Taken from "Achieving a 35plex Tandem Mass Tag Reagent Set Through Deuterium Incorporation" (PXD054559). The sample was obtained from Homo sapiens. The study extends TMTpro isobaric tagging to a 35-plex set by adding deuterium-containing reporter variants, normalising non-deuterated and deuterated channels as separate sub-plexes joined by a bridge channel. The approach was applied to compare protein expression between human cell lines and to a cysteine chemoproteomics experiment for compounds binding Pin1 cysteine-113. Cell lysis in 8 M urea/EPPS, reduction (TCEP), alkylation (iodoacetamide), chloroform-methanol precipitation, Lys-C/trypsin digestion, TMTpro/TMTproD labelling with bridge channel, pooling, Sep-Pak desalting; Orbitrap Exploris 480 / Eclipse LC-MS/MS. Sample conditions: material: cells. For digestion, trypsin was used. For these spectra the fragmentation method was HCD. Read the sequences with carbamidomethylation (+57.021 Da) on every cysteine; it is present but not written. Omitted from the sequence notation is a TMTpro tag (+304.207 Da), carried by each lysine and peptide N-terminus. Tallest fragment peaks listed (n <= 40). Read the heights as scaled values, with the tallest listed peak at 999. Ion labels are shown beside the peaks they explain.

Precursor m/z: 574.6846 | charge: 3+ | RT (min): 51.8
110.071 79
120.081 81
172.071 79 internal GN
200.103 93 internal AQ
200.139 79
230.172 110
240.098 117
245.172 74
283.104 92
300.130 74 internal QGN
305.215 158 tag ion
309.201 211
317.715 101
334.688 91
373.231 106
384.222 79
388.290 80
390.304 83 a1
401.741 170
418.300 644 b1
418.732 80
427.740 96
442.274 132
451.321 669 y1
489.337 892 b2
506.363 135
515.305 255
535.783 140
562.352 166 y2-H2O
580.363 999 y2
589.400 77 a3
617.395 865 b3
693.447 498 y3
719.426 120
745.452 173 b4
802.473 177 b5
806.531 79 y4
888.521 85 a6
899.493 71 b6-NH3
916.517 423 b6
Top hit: LAQQGNLLEK (99%)
Chemical formula: C64[13C]14H134N16[15N]4O22
Monoisotopic mass: 1721.0333 Da
Precursor error: -0.8 ppm
Matched intensity: 72%
Backbone bonds with an ion: 9 of 9
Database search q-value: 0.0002
Protein: AP-4 complex subunit epsilon-1 (AP4E1, Q9UPM8)
Position in protein: 104-113
Protein's organism: Homo sapiens
Measured neutral mass: 1721.032 Da